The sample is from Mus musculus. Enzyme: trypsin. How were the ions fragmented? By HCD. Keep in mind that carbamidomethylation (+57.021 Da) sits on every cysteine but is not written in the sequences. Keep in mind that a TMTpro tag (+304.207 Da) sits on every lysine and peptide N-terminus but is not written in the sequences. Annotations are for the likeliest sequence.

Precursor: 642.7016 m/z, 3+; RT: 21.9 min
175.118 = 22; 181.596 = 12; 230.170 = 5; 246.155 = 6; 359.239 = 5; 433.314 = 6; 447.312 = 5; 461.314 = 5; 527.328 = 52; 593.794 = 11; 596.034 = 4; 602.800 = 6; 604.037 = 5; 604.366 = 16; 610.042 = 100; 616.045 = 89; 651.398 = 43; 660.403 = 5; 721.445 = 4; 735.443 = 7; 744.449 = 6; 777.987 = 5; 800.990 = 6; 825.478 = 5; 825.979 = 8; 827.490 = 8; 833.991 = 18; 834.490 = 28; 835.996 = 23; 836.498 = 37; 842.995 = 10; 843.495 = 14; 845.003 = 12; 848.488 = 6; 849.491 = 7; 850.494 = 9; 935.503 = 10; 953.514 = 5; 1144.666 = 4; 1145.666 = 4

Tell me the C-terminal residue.
Arginine, written R.

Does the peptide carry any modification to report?
Affirmative: phosphorylation on S8.

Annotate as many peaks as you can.
175.118 y1, 246.155 y2, 359.239 y3, 447.312 b2^2+, 461.314 b1, 527.328 y5, 610.042 precursor-H3PO4^3+, 651.398 b8-H3PO4^2+, 735.443 b10-H3PO4^2+, 935.503 y11-H3PO4

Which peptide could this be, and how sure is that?
RKPGAGGS[Phospho]PALAR
How sure: 99%